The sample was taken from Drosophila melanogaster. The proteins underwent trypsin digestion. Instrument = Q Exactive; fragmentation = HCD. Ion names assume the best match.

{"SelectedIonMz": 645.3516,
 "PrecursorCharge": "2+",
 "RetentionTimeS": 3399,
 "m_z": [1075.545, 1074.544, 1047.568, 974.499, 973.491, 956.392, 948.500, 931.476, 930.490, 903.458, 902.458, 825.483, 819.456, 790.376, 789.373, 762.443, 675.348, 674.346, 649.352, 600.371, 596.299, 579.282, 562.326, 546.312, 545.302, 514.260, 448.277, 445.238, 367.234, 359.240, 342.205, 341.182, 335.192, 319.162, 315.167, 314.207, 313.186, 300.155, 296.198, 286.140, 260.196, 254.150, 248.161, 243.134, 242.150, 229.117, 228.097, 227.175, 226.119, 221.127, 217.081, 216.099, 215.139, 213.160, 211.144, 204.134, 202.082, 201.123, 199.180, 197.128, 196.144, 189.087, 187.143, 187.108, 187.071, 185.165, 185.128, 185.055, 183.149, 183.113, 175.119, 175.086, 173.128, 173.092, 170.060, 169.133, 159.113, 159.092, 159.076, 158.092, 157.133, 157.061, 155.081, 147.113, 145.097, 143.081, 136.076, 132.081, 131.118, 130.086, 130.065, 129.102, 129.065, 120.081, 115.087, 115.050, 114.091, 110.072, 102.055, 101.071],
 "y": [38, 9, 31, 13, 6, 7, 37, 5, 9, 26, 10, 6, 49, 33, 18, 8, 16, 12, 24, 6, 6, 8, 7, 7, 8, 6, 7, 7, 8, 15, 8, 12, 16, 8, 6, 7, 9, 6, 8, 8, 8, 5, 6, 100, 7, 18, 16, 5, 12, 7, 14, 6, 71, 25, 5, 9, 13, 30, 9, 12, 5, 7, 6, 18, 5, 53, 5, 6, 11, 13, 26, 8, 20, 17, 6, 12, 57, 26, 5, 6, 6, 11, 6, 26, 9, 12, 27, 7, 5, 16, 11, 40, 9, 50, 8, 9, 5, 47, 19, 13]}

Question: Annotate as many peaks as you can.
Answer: 147.113 -> y1, 248.161 -> y2, 335.192 -> y3, 448.277 -> y4, 649.352 -> y6, 762.443 -> y7, 819.456 -> y8, 948.500 -> y9, 1047.568 -> y10, 243.134 -> b2, 342.205 -> b3, 129.102 -> y1-H2O, 130.086 -> y1-NH3, 930.490 -> y9-H2O, 931.476 -> y9-NH3, 215.139 -> a2, 314.207 -> a3, 286.140 -> internal-VEG, 300.155 -> internal-EGL, 315.167 -> internal-LSN, 102.055 -> Imm-E

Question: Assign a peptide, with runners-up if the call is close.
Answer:
#1 LEVEGLSNLSTK - high, 99%

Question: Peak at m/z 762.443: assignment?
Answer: m/z 762.443 is due to y7, that is, the last 7 residues (LSNLSTK), charge 1+.

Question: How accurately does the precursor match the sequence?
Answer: The theoretical value, m/z 645.3510, yields a relative error of +0.9 ppm.